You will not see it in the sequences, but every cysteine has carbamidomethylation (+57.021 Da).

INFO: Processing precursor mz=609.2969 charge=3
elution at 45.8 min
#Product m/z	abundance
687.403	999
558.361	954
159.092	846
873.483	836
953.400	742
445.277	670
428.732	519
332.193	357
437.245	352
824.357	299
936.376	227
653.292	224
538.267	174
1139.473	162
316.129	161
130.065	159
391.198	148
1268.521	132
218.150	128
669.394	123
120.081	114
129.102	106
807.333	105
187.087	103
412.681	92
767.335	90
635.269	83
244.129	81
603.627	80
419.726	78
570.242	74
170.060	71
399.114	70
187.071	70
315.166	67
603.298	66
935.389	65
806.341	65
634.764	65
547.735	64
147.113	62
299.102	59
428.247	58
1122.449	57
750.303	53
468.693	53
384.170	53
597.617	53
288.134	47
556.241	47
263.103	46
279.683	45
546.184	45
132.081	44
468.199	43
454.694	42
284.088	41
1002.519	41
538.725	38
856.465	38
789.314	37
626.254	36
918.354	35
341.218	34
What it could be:
1) KDFFDNGEWEILNAK (confidence 99%)
Modified residues: none
Monoisotopic mass: 1824.8683 Da
Precursor error: +0.3 ppm
Bond coverage: 13 of 14
Order taken from the database: K1-D2
Marked peaks: {"y1": 147.11, "y2": 218.15, "y3": 332.19, "y4": 445.28, "y5": 558.36, "y5^2+": 279.68, "y6": 687.40, "y7": 873.48, "y7^2+": 437.25, "y8": 1002.52, "b2": 244.13, "b3": 391.20, "b4": 538.27, "b5": 653.29, "b6": 767.34, "b6^2+": 384.17, "b7": 824.36, "b7^2+": 412.68, "b8": 953.40, "b9": 1139.47, "b9^2+": 570.24, "b10": 1268.52, "b10^2+": 634.76, "y1-H2O": 129.10, "y3-NH3": 315.17, "y4-NH3": 428.25, "y6-H2O": 669.39, "y7-NH3^2+": 428.73, "b6-NH3": 750.30, "b7-H2O": 806.34, "b7-NH3": 807.33, "b8-H2O": 935.39, "b8-NH3": 936.38, "b8-H2O^2+": 468.20, "b8-NH3^2+": 468.69, "b9-NH3": 1122.45, "b10-NH3^2+": 626.25, "precursor-H2O^3+": 603.30, "precursor-NH3^3+": 603.63, "int. GE": 187.07, "int. DF": 263.10, "int. EW-CO": 288.13, "int. EW": 316.13, "int. ILN": 341.22, "imm(F)": 120.08, "imm(W)": 159.09, "b10^2+ isotope": 635.27}

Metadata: The sample: run type: standard. The spectra were recorded with HCD fragmentation. The peptides are synthetic standards.